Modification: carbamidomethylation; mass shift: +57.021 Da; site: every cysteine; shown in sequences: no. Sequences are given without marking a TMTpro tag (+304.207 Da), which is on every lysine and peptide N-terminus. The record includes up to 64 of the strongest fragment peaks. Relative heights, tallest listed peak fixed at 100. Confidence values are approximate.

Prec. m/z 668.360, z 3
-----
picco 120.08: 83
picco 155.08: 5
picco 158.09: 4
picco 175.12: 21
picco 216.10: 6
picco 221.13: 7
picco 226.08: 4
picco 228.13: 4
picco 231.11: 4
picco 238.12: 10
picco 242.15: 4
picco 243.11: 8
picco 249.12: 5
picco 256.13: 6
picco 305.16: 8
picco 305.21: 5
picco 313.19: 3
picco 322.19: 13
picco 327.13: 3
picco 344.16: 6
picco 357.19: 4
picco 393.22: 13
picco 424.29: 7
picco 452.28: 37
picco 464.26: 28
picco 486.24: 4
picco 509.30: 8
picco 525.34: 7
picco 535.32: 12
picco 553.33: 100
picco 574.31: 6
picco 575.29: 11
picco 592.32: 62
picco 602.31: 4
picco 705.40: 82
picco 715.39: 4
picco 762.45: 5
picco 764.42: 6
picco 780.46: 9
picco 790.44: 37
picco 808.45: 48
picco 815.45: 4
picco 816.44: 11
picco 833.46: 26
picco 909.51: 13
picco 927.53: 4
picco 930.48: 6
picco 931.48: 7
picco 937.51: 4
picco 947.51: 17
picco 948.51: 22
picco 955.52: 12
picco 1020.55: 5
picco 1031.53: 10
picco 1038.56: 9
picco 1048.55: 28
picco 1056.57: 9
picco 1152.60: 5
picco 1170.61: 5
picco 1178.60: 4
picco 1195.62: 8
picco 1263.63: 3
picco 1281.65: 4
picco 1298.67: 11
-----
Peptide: FTPGTFTNQIQAAFR
Match confidence: near certain, 99%
Mods: only the fixed ones
Calculated monoisotopic mass: 2002.0597 Da
Share of listed intensity explained: 89%
Bonds covered: 12 of 14
Observed mass: 2002.058 Da
Order not fixed by the main ion series: P3-T5
Marked peaks:
175.12  y1
322.19  y2
393.22  y3
464.26  y4
592.32  y5
705.40  y6
833.46  y7
947.51  y8
1048.55  y9
1195.62  y10
452.28  b1
553.33  b2
808.45  b5
955.52  b6
1056.57  b7
1170.61  b8
1298.67  b9
158.09  y1-NH3
305.16  y2-NH3
575.29  y5-NH3
816.44  y7-NH3
930.48  y8-NH3
1031.53  y9-NH3
1178.60  y10-NH3
535.32  b2-H2O
790.44  b5-H2O
937.51  b6-H2O
1038.56  b7-H2O
1152.60  b8-H2O
1281.65  b9-NH3
424.29  a1
525.34  a2
780.46  a5
927.53  a6
155.08  int(PG)
216.10  int(TN)
221.13  int(TF-CO)
231.11  int(TF-H2O)
238.12  int(TPG-H2O)
242.15  int(QI)
243.11  int(NQ)
249.12  int(TF)
256.13  int(TPG)
313.19  int(IQA)
344.16  int(TNQ)
120.08  immonium F
305.21  intact tag

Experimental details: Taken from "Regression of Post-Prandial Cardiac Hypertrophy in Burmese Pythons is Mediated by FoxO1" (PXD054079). This sample is of Python bivittatus origin. Recorded for this sample: material: heart ventricle tissue; mixed: pooled feeding timepoints (TMT multiplex). Protease: trypsin. Note that the instrument was Q Exactive HF-X. Note that fragments of known charge are reported as if singly charged.